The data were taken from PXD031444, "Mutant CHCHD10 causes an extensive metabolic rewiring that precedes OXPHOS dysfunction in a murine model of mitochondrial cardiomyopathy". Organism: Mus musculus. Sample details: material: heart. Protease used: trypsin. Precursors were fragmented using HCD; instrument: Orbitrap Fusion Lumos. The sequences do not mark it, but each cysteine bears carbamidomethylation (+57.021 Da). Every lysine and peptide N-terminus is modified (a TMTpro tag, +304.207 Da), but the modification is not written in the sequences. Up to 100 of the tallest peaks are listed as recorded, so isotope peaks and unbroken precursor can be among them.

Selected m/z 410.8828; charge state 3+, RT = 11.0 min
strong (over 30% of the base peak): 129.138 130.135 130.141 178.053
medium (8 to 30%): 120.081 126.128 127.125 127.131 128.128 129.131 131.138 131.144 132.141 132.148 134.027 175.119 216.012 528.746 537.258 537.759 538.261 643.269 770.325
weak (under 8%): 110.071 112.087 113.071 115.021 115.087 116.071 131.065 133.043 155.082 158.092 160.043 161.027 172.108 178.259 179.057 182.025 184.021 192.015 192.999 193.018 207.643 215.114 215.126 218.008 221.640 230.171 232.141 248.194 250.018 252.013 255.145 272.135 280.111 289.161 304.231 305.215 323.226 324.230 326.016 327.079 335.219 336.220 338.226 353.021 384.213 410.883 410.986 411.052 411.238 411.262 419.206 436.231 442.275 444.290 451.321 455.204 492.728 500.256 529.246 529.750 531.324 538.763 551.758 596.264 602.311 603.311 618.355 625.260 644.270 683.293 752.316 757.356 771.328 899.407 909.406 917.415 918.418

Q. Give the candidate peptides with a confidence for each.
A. RSSCFGGR - near certain, 99%

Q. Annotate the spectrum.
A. 175.119 (y1), 232.141 (y2), 289.161 (y3), 436.231 (y4), 596.264 (y5), 683.293 (y6), 770.325 (y7), 500.256 (b6++), 158.092 (y1-NH3), 215.114 (y2-NH3), 272.135 (y3-NH3), 419.206 (y4-NH3), 752.316 (y7-H2O), 531.324 (b2-NH3), 618.355 (b3-NH3), 410.883 (p+++), 112.087 (imm R-NH3), 120.081 (imm F), 133.043 (imm C(cam)), 305.215 (tag ion), 126.128 (reporter), 127.125 (reporter), 127.131 (reporter), 128.128 (reporter), 129.131 (reporter), 129.138 (reporter), 130.135 (reporter), 130.141 (reporter), 131.138 (reporter), 131.144 (reporter), 132.141 (reporter), 132.148 (reporter), 771.328 (y7 isotope)

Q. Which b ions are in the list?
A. b6.

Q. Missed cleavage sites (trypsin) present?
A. The sequence shows 1: after R1.

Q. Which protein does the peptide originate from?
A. Natriuretic peptides A (Nppa, P05125), residues 126 to 133.

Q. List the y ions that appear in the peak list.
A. y1, y2, y3, y4, y5, y6 and y7.